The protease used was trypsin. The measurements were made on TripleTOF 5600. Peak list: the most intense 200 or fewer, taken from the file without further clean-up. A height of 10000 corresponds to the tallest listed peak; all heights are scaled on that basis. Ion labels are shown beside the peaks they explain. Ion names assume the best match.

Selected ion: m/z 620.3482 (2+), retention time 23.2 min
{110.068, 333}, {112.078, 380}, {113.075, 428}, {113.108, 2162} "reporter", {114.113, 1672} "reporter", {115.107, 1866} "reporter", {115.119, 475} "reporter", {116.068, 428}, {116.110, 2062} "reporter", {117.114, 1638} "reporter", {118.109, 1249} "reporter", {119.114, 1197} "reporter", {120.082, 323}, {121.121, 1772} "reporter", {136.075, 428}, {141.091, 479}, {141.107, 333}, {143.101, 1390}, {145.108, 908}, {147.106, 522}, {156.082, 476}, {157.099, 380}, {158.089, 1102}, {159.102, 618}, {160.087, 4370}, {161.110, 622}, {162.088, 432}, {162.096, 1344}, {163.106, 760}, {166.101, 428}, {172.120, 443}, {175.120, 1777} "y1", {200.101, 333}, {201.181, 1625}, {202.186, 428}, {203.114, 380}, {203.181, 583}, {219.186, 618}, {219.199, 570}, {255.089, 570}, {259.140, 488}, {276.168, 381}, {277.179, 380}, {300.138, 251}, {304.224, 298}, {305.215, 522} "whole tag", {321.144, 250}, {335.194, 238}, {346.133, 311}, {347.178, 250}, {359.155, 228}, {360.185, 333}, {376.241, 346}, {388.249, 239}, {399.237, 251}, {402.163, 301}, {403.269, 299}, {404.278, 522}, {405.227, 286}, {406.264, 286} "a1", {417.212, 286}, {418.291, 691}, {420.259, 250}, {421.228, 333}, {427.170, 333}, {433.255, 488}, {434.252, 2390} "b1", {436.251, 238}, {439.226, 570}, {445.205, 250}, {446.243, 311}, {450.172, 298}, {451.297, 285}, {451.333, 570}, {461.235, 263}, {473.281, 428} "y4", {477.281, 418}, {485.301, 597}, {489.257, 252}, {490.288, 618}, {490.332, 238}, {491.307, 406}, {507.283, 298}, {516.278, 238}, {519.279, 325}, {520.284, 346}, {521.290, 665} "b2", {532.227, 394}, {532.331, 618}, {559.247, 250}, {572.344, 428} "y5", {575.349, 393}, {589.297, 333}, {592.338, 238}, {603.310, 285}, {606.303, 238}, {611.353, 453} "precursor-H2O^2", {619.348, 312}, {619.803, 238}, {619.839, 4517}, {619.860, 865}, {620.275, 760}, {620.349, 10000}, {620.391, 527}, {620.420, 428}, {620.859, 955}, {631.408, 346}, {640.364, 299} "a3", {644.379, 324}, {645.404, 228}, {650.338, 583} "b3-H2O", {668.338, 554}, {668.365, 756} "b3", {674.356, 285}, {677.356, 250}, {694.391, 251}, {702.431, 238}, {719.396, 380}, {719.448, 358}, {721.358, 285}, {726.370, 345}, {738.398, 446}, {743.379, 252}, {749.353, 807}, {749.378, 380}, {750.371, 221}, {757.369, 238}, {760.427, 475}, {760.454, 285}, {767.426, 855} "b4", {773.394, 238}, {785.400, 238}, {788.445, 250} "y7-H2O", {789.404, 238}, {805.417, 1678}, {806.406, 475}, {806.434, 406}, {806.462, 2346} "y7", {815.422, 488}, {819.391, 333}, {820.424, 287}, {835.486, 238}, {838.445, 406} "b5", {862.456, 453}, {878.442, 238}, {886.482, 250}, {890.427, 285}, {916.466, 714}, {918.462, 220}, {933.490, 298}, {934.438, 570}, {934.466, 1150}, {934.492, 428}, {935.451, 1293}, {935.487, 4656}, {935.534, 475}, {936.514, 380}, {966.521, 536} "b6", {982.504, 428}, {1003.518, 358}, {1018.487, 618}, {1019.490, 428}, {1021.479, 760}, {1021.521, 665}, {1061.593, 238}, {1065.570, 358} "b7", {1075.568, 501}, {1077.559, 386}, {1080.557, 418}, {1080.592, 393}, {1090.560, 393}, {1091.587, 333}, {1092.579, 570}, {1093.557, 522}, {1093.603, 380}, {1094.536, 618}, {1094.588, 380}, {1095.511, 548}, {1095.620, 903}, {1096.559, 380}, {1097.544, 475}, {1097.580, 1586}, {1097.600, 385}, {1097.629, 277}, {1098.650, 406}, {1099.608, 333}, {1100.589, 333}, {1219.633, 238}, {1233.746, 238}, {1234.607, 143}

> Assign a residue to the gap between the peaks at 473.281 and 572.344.
The observed gap, 99.063, agrees with the residue mass of valine (V), 99.068.

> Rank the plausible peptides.
[iTRAQ8plex]-ESFVAQVR
ID confidence: 99%
Other possibilities: none in contention